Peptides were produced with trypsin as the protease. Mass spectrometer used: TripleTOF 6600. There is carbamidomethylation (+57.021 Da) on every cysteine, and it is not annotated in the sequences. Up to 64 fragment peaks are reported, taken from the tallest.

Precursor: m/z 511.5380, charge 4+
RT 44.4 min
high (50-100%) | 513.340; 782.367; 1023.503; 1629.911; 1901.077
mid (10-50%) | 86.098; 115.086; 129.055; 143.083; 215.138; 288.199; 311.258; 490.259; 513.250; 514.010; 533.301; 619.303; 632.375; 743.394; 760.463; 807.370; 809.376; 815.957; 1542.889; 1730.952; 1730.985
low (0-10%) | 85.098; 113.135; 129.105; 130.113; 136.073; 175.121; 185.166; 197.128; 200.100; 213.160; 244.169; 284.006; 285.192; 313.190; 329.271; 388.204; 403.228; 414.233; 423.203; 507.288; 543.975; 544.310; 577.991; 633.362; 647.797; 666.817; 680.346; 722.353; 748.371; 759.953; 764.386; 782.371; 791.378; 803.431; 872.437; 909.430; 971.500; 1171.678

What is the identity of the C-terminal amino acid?
It is arginine (R).

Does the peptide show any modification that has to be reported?
None.

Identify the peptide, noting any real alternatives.
AAGLTSGSARPNTVKVGTVTR
ID confidence: 99%

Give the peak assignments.
86.098 imm L/I; 115.086 a2; 143.083 b2; 175.121 y1; 200.100 b3; 285.192 a4; 313.190 b4; 414.233 b5; 507.288 p-NH3^4+; 533.301 y5; 543.975 y16^3+; 544.310 y16^3+ 13C; 632.375 y6; 760.463 y7; 1171.678 y11; 1542.889 y15; 1629.911 y16; 1730.952 y17; 1901.077 y19